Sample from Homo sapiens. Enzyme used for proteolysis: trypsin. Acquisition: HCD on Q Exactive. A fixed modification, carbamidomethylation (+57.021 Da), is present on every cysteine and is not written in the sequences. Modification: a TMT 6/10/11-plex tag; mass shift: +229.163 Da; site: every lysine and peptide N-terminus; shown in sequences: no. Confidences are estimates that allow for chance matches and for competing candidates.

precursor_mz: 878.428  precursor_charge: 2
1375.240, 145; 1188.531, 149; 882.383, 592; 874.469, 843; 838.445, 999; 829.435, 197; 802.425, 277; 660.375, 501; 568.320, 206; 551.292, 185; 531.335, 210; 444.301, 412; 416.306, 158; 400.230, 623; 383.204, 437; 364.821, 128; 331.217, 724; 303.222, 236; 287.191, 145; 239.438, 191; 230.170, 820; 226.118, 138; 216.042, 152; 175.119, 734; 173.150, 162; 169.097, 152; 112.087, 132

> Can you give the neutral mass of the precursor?
1754.841 Da [(m/z − 1.00728) × 2].

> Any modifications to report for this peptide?
Yes, it is modified: phosphorylation on Y7.

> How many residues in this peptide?
14 amino acid residues.

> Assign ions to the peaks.
y1: 175.119
y4: 400.230
y6: 568.320
y8: 882.383
b1: 331.217
b2: 444.301
b3: 531.335
b4: 660.375
b6: 874.469
b8: 1188.531
y4-NH3: 383.204
y6-NH3: 551.292
a1: 303.222
a2: 416.306
precursor-H3PO4++: 829.435
int(AP): 169.097
int(PAG): 226.118
Imm-R-NH3: 112.087
Imm-Y(ph): 216.042
intact tag: 230.170

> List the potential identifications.
1. TLSEVDY(ph)APAGPAR (near certain)

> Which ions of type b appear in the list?
b1, b2, b3, b4, b6 and b8.

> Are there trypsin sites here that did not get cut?
No missed sites.